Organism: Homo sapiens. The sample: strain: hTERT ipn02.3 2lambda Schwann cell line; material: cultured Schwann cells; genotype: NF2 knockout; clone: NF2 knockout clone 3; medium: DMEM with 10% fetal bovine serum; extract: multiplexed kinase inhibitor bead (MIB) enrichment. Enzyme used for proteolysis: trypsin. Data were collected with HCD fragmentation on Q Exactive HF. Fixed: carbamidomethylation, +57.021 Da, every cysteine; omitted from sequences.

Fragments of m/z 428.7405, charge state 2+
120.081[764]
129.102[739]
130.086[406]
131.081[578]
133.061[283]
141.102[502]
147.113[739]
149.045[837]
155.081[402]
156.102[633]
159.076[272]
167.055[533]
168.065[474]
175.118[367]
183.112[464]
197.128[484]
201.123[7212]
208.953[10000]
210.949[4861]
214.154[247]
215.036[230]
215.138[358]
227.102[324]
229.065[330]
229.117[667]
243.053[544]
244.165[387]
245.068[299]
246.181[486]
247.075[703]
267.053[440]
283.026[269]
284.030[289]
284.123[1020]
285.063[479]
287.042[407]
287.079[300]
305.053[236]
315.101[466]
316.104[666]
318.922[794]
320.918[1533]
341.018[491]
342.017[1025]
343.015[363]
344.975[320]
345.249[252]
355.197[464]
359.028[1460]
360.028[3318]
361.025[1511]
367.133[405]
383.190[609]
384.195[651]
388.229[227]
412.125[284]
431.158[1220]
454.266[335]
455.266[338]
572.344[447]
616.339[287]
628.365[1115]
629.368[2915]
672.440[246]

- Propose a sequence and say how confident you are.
  1) DIGPEVVK: very high, 98%

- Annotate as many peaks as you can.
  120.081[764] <?>
129.102[739] <y1-H2O>
130.086[406] <y1-NH3>
131.081[578] <?>
133.061[283] <?>
141.102[502] <?>
147.113[739] <y1>
149.045[837] <?>
155.081[402] <?>
156.102[633] <?>
159.076[272] <?>
167.055[533] <?>
168.065[474] <?>
175.118[367] <?>
183.112[464] <?>
197.128[484] <?>
201.123[7212] <a2>
208.953[10000] <?>
210.949[4861] <?>
214.154[247] <?>
215.036[230] <?>
215.138[358] <?>
227.102[324] <?>
229.065[330] <?>
229.117[667] <b2>
243.053[544] <?>
244.165[387] <?>
245.068[299] <?>
246.181[486] <y2>
247.075[703] <?>
267.053[440] <?>
283.026[269] <?>
284.030[289] <?>
284.123[1020] <?>
285.063[479] <?>
287.042[407] <?>
287.079[300] <?>
305.053[236] <?>
315.101[466] <?>
316.104[666] <?>
318.922[794] <?>
320.918[1533] <?>
341.018[491] <?>
342.017[1025] <?>
343.015[363] <?>
344.975[320] <?>
345.249[252] <y3>
355.197[464] <a4>
359.028[1460] <?>
360.028[3318] <?>
361.025[1511] <?>
367.133[405] <?>
383.190[609] <b4>
384.195[651] <?>
388.229[227] <?>
412.125[284] <?>
431.158[1220] <?>
454.266[335] <?>
455.266[338] <?>
572.344[447] <?>
616.339[287] <?>
628.365[1115] <y6>
629.368[2915] <?>
672.440[246] <?>

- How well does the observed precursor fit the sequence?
  The error is -4.4 ppm, given a calculated m/z of 428.7424.

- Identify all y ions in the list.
  y1, y2, y3 and y6.